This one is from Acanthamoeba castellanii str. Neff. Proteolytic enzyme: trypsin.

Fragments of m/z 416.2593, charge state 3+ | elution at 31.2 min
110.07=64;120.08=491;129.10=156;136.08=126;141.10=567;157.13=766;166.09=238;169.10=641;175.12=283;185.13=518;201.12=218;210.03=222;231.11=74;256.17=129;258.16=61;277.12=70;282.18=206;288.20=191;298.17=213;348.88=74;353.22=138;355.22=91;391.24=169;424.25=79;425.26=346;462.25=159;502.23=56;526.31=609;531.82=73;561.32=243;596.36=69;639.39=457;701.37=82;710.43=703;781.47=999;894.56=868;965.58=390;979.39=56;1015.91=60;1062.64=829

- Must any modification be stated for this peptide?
  No, nothing to report.

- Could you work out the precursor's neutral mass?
  Subtract 1.00728 from the m/z and multiply the result by 3: 1245.756 Da.

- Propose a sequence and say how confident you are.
  LAPALAALTHLR (near certain, 99%)

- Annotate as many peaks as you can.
  175.12 = y1, 288.20 = y2, 425.26 = y3, 526.31 = y4, 639.39 = y5, 710.43 = y6, 781.47 = y7, 391.24 = y7 2+, 894.56 = y8, 965.58 = y9, 1062.64 = y10, 531.82 = y10 2+, 185.13 = b2, 282.18 = b3, 353.22 = b4, 157.13 = a2, 141.10 = internal-AP-CO, 169.10 = internal-AP, 256.17 = internal-ALA, 424.25 = internal-PALAA, 110.07 = immonium H

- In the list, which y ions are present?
  y1, y2, y3, y4, y5, y6, y7, y8, y9 and y10.

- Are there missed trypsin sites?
  Zero missed sites.